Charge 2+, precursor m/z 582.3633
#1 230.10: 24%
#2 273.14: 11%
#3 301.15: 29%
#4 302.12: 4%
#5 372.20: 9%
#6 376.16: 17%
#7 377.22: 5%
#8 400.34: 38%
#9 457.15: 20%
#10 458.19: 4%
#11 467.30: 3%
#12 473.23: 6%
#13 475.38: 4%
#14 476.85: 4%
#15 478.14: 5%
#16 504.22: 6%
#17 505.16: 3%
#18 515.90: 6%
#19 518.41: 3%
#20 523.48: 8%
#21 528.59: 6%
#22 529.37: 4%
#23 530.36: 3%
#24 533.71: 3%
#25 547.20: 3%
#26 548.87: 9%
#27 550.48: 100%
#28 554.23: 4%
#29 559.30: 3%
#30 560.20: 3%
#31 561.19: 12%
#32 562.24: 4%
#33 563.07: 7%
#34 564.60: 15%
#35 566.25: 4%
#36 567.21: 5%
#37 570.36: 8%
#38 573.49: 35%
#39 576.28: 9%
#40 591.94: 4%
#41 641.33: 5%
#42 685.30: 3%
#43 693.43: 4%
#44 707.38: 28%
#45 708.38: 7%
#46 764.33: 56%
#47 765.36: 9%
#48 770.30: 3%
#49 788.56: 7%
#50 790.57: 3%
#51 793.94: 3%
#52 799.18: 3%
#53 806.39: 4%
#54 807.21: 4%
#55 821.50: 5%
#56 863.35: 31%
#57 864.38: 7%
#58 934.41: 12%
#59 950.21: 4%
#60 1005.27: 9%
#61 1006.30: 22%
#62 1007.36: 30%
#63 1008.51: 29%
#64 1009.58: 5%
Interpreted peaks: y5 (764.33) | b2 (400.34) | precursor-H2O++ (573.49) | y6 (863.35) | b1 (301.15) | y4 (707.38) | b3 (457.15) | y1 (376.16) | a1 (273.14) | a2 (372.20) | y5 iso1 (765.36) | y2 (523.48) | y6 iso1 (864.38) | y4 iso1 (708.38) | b6 (788.56) | y1 iso1 (377.22) | b5 (641.33) | b3 iso1 (458.19) | b4 (554.23) | b6-H2O (770.30)
Rank 1: (tmt)-AVGPSFK(tmt) (confidence 0.95)
Modified residues: a TMT 6/10/11-plex tag on the N-terminus and a TMT 6/10/11-plex tag on K7; Chemical formula: C49[13C]8H92N10[15N]2O13; Theoretical neutral mass: 1162.7116 Da; Intensity explained: 45%; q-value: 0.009; Protein match: Ectonucleotide pyrophosphatase/phosphodiesterase family member 7 (Enpp7, Q3TIW9); Location: 365-371; Measured neutral mass: 1162.712 Da; Order not shown by the fragments: none

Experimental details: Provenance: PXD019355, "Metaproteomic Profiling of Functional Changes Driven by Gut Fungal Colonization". The material is from Mus musculus. Conditions of this sample: material: jejunal tissue. Protein cleavage by trypsin. MS2 spectra: CID, acquired on Orbitrap Fusion Lumos. Fragments were measured at unit resolution, so match them within 0.5 m/z.